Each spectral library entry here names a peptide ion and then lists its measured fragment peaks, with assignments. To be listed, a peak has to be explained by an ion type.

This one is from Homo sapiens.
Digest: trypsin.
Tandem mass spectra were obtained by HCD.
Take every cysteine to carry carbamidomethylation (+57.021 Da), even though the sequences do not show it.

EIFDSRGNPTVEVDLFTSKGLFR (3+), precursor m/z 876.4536
102.055/29 (a1)
120.081/100 (imm. F)
171.113/18 (GL internal)
173.128/37 (TV-CO internal)
175.119/31 (y1)
201.123/36 (TV internal)
215.139/84 (a2)
229.118/28 (VE internal)
243.133/38 (b2)
344.145/12 (EVD internal)
404.737/12 (y7(2+))
478.272/20 (y8(2+))
492.293/28 (y4)
534.813/25 (y9(2+))
550.261/33 (b10-H2O(2+))
559.266/13 (b10(2+))
599.796/17 (b11-H2O(2+))
620.389/12 (y5)
673.320/21 (b12(2+))
707.423/27 (y6)
808.467/42 (y7)
870.450/15 (p-H2O(3+))
919.427/24 (b8)
955.536/38 (y8)
1068.624/15 (y9)
1183.646/29 (y10)
1411.755/13 (y12)
Reliability: secure

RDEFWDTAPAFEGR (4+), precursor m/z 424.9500
120.082/100 (imm. F)
141.103/19 (AP-CO internal)
158.094/7 (y1-NH3)
159.093/86 (imm. W)
169.099/19 (AP internal)
175.120/6 (y1)
215.115/6 (y2-NH3)
232.142/40 (y2)
272.136/26 (b2)
302.117/5 (WD internal)
338.676/48 (y6(2+))
361.186/39 (y3)
373.184/26 (a3)
401.179/88 (b3)
508.256/52 (y4)
520.254/31 (a4)
548.250/85 (b4)
579.291/44 (y5)
676.345/56 (y6)
734.330/7 (b5)
747.387/5 (y7)
849.363/22 (b6)
932.383/19 (b7-H2O)
950.414/6 (b7)
1021.447/8 (b8)
Reliability: secure